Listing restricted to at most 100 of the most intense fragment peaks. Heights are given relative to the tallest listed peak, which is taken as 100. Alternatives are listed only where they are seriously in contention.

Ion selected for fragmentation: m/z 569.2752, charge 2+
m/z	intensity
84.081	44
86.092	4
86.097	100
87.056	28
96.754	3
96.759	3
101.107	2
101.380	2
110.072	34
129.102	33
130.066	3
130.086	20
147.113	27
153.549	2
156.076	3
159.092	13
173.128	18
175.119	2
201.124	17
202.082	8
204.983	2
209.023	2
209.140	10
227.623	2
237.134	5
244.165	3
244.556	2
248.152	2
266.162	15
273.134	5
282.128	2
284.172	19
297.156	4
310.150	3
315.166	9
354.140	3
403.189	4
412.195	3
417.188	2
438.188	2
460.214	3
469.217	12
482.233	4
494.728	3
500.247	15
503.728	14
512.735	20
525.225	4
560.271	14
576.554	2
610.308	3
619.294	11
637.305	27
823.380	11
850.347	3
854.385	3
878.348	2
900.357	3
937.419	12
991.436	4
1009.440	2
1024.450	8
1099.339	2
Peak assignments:
* 147.113 = y1+ +K
* 284.172 = y2+ +H
* 500.247 = y4+ +SE
* 637.305 = y5+ +H
* 823.380 = y6+ +W
* 412.195 = y6++
* 937.419 = y7+ +N
* 469.217 = y7++
* 1024.450 = y8+ +S
* 512.735 = y8++
* 201.124 = b2+ +IS
* 315.166 = b3+ +N
* 854.385 = b7+
* 991.436 = b8+ +H
* 129.102 = y1-H2O+
* 130.086 = y1-NH3+
* 266.162 = y2-H2O+
* 482.233 = y4-H2O+
* 619.294 = y5-H2O+
* 310.150 = y5-H2O++
* 403.189 = y6-H2O++
* 460.214 = y7-H2O++
* 503.728 = y8-H2O++
* 297.156 = b3-H2O+
* 173.128 = a2+
* 560.271 = precursor-H2O++
* 202.082 = int SN
* 354.140 = int HSE
* 438.188 = int NWH
* 84.081 = K-NH3 immonium
* 86.097 = L/I immonium
* 87.056 = N immonium
* 101.107 = K immonium
* 110.072 = H immonium
* 159.092 = W immonium
Leading candidate: ISNWHSEHK, 99%
Formula: C50H72N16O15
Calculated monoisotopic mass: 1136.5363 Da
Precursor error: -0.4 ppm
Matched intensity: 87%
Bond coverage: 7 of 8
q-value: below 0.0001
Source protein: FERM domain-containing protein (TRIADDRAFT_25177, B3RY21)
Neutral mass: 1136.536 Da

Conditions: organism=Trichoplax sp. H2. Sample conditions: material: whole animals. Proteins were digested with trypsin. Instrument: Q Exactive (fragmentation by HCD).